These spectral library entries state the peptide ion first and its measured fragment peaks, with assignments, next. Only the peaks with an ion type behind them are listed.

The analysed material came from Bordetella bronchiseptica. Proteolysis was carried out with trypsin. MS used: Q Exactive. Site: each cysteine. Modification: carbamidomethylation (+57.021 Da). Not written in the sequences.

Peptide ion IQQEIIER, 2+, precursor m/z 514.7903
mz 101.0716 | height 0.12 | id immonium Q
mz 102.0554 | height 0.07 | id immonium E
mz 112.0875 | height 0.10 | id immonium R-17
mz 158.0931 | height 0.13 | id y1-17
mz 175.1192 | height 0.66 | id y1
mz 214.1546 | height 0.08 | id a2
mz 215.1389 | height 0.07 | id int. EI-28
mz 225.1238 | height 0.21 | id b2-17
mz 230.1126 | height 0.04 | id int. QE-28
mz 240.0980 | height 0.25 | id int. QE-18
mz 242.1498 | height 0.34 | id b2
mz 243.1340 | height 0.07 | id int. EI
mz 258.1084 | height 0.20 | id int. QE
mz 287.1358 | height 0.09 | id y2-17
mz 304.1631 | height 0.19 | id y2
mz 371.1928 | height 0.08 | id int. QEI
mz 400.2201 | height 0.09 | id y3-17
mz 417.2469 | height 0.40 | id y3
mz 449.2434 | height 0.12 | id y7-18^2
mz 530.3303 | height 0.37 | id y4
mz 659.3721 | height 0.35 | id y5
mz 769.4199 | height 0.10 | id y6-18
mz 770.4089 | height 0.19 | id y6-17
mz 787.4321 | height 1.00 | id y6
mz 898.4650 | height 0.29 | id y7-17
mz 915.4863 | height 0.17 | id y7
ID confidence: near certain

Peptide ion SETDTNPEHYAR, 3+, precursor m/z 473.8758
mz 102.0555 | height 0.42 | id immonium E
mz 110.0717 | height 0.42 | id immonium H
mz 112.0873 | height 0.10 | id immonium R-17
mz 136.0757 | height 0.16 | id immonium Y
mz 158.0925 | height 0.15 | id y1-17
mz 175.1191 | height 0.63 | id y1
mz 189.0871 | height 1.00 | id a2
mz 199.0713 | height 0.12 | id b2-18
mz 217.0819 | height 0.66 | id b2
mz 246.1560 | height 0.19 | id y2
mz 300.1197 | height 0.08 | id b3-18
mz 386.6909 | height 0.22 | id y6^2
mz 409.2197 | height 0.23 | id y3
mz 546.2805 | height 0.37 | id y4
mz 675.3214 | height 0.11 | id y5
mz 772.3744 | height 0.73 | id y6
mz 886.4191 | height 0.07 | id y7
mz 987.4642 | height 0.07 | id y8
ID confidence: near certain

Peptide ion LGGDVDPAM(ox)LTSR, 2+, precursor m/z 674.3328
mz 143.1184 | height 0.31 | id a2
mz 171.1127 | height 0.39 | id b2
mz 175.1188 | height 0.60 | id y1
mz 228.1336 | height 0.31 | id b3
mz 230.0764 | height 0.26 | id int. GGD
mz 343.1615 | height 0.55 | id b4
mz 727.4077 | height 0.91 | id y7-64
mz 791.4046 | height 1.00 | id y7
mz 906.4310 | height 0.30 | id y8
mz 1216.5646 | height 0.14 | id y12-18
ID confidence: near certain

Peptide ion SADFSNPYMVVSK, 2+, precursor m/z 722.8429
mz 120.0812 | height 1.00 | id immonium F
mz 129.1025 | height 0.56 | id y1-18
mz 130.0863 | height 0.18 | id y1-17
mz 131.0818 | height 0.55 | id a2
mz 136.0762 | height 0.29 | id immonium Y
mz 147.1129 | height 0.27 | id y1
mz 159.0768 | height 0.59 | id b2
mz 187.0712 | height 0.11 | id int. AD
mz 212.1044 | height 0.09 | id int. NP
mz 217.0965 | height 0.08 | id int. FS-18
mz 233.1292 | height 0.11 | id int. PY-28
mz 234.1448 | height 0.27 | id y2
mz 235.1079 | height 0.33 | id int. FS
mz 261.1229 | height 0.23 | id int. PY
mz 274.1031 | height 0.67 | id b3
mz 333.2126 | height 0.14 | id y3
mz 392.1632 | height 0.25 | id int. PYM
mz 432.2824 | height 0.15 | id y4
mz 491.2325 | height 0.20 | id int. PYMV
mz 563.3253 | height 0.08 | id y5
mz 590.3048 | height 0.09 | id int. PYMVV
mz 726.3905 | height 0.07 | id y6
mz 823.4409 | height 0.32 | id y7
mz 937.4798 | height 0.08 | id y8
mz 1006.5072 | height 0.20 | id y9-18
mz 1024.5171 | height 0.09 | id y9
ID confidence: near certain